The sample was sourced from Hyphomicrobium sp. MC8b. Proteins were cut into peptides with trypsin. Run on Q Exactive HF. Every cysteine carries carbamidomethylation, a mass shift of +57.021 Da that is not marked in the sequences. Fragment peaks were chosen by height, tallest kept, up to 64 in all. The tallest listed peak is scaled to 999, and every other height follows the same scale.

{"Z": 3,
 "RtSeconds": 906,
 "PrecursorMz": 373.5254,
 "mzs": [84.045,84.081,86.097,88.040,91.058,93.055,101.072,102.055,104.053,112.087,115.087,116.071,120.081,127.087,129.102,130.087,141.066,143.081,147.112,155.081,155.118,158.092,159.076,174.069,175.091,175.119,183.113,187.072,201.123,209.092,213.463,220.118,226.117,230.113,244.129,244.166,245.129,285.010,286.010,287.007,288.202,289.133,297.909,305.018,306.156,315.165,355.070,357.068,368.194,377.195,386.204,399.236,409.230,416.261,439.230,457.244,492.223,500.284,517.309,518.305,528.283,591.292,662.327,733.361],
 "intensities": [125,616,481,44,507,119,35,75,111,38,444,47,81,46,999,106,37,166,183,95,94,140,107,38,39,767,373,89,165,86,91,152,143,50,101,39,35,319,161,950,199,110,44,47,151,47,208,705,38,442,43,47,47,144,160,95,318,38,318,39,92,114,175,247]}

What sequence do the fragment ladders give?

For the precursor at m/z 373.5254 in charge state 3+, the neutral mass is 1117.554 Da.

We read the y series from the C-terminus, starting from water plus a proton (19.018):
y1 175.119: +156.101 = R
y2 306.156: +131.037 = M
y3 377.195: +71.039 = A
y4 492.223: +115.028 = D
y5 591.292: +99.069 = V
y6 662.327: +71.035 = A
y7 733.361: +71.034 = A
Delta (MH+ - last y): 385.20 = a gap, left open

b ladder as read from the N-terminus, with a proton (1.007) as the base:
b2 143.081: +142.074 = perhaps A + A
b4 386.204: +243.123 = a gap that may be D + K, or R + S (this step gives no order)
b5 457.244: +71.040 = A
b6 528.283: +71.039 = A

Sequence with mass gaps: [gap 142.074][gap 243.123]AAVDAMR.

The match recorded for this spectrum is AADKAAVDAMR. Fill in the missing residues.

142.074: AA, 142.074 by calculation
243.123: DK, 243.122 by calculation
Peptide mass: 1117.555 Da (calculated).

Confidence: 0.99
Ion assignments:
* 84.08 = immonium K-NH3
* 88.04 = immonium D
* 104.05 = immonium M
* 112.09 = immonium R-NH3
* 115.09 = a2+
* 143.08 = b2+
* 158.09 = y1-NH3+
* 175.12 = y1+
* 220.12 = b5-H2O++
* 230.11 = a3+
* 289.13 = y2-NH3+
* 306.16 = y2+
* 315.17 = int. ADK
* 368.19 = b4-H2O+
* 377.20 = y3+
* 386.20 = b4+
* 439.23 = b5-H2O+
* 457.24 = b5+
* 492.22 = y4+
* 500.28 = a6+
* 528.28 = b6+
* 591.29 = y5+
* 662.33 = y6+
* 733.36 = y7+